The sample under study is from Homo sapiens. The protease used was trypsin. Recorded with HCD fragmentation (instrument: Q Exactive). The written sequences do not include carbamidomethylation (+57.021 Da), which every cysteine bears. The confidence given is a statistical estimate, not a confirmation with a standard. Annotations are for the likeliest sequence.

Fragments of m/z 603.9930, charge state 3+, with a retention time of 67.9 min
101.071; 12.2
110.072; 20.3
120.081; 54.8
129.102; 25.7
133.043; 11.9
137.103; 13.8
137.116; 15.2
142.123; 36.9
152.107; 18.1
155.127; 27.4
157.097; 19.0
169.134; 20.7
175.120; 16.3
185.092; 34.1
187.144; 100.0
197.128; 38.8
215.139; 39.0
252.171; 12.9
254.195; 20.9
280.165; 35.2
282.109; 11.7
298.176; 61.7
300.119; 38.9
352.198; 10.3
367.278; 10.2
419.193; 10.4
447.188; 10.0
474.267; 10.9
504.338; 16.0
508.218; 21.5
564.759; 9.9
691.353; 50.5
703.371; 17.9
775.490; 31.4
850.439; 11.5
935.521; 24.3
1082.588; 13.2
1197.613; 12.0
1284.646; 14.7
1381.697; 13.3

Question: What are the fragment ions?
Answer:
| m/z | ion |
|---|---|
| 187.14 | a2 |
| 298.18 | b3-H2O |
| 120.08 | immonium F |
| 691.35 | y12++ |
| 215.14 | b2 |
| 300.12 | internal PSD |
| 197.13 | b2-H2O |
| 185.09 | internal PS |
| 775.49 | y7 |
| 155.13 | y1 |
| 935.52 | y8 |
| 254.20 | y2 |
| 110.07 | immonium H |
| 157.10 | internal PS-CO |
| 504.34 | y4 |
| 137.12 | y1-H2O |
| 1284.65 | y11 |
| 1381.70 | y12 |
| 1082.59 | y9 |
| 1197.61 | y10 |
| 133.04 | immonium C(cam) |
| 282.11 | internal PSD-H2O |
| 352.20 | internal LTH |
| 367.28 | y3 |
| 447.19 | internal PSDF |

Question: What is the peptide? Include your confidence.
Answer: LTTLPSDFCGLTHLVK[+8.0142]
Certainty: 99%
Other candidates: none

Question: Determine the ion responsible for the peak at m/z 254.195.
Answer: Peak at m/z 254.195, assigned y2: the last 2 residues (VK), charge 1+.

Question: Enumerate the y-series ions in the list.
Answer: y1, y2, y3, y4, y7, y8, y9, y10, y11 and y12.

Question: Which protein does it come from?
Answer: Leucine-rich repeat-containing protein 59 (LRRC59, Q96AG4), residues 51 to 66.